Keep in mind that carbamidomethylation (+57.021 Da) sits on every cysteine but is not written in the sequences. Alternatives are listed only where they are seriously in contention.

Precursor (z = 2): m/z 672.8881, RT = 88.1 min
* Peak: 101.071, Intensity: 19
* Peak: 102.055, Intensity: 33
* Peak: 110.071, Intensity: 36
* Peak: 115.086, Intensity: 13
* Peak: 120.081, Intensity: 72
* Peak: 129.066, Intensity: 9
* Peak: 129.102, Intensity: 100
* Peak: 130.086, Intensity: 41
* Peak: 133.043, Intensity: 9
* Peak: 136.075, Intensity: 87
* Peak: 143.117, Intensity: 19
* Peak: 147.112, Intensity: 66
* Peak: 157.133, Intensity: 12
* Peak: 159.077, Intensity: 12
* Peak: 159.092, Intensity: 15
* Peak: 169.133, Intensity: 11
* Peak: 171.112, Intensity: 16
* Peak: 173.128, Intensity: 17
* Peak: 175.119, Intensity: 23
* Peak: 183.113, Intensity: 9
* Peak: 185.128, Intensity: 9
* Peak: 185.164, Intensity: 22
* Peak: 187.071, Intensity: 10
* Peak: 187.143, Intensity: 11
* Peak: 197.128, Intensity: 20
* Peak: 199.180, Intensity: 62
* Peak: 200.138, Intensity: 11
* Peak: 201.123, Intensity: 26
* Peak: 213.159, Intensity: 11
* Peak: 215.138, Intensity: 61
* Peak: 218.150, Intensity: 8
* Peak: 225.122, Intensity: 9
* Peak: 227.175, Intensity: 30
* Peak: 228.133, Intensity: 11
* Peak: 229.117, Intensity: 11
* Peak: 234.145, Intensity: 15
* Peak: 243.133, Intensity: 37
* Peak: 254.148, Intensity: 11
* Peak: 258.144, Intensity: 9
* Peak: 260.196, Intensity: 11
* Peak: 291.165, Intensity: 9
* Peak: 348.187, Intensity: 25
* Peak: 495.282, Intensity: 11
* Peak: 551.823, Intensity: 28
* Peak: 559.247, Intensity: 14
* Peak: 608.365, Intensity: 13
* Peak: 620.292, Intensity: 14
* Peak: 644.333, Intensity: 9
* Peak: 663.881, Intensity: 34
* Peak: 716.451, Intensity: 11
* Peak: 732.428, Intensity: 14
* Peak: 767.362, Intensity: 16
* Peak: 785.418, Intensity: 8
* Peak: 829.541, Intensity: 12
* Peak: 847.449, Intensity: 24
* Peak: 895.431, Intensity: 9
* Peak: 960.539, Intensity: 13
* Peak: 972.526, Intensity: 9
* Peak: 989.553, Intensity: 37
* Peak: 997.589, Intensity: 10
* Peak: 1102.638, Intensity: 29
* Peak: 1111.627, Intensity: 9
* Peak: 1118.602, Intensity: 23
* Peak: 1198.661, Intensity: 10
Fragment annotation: 147.112 y1 +K, 234.145 y2 +S, 291.165 y3 +G, 348.187 y4 +G, 989.553 y9, 495.282 y9++, 1102.638 y10 +L, 551.823 y10++, 608.365 y11++ +L, 243.133 b2 +EL, 997.589 b8, 1111.627 b10 +GG, 1198.661 b11 +S, 129.102 y1-H2O, 130.086 y1-NH3, 972.526 y9-NH3, 225.122 b2-H2O, 102.055 a1, 215.138 a2, 663.881 p-H2O++, 228.133 int. LGG, 133.043 Imm-C(cam)
Ranked matches:
1. ELLCIRVLGGSK, probability 0.70
2. EILCIRVLGGSK, probability 0.30
Mass alone cannot separate the I and L versions.
Neutral mass: 1343.762 Da

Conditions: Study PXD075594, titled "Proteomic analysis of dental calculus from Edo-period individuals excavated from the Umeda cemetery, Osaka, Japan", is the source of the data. The sample: organism: Homo sapiens; material: dental calculus (archaeological). The protease used was trypsin. Instrument: Q Exactive Plus, HCD.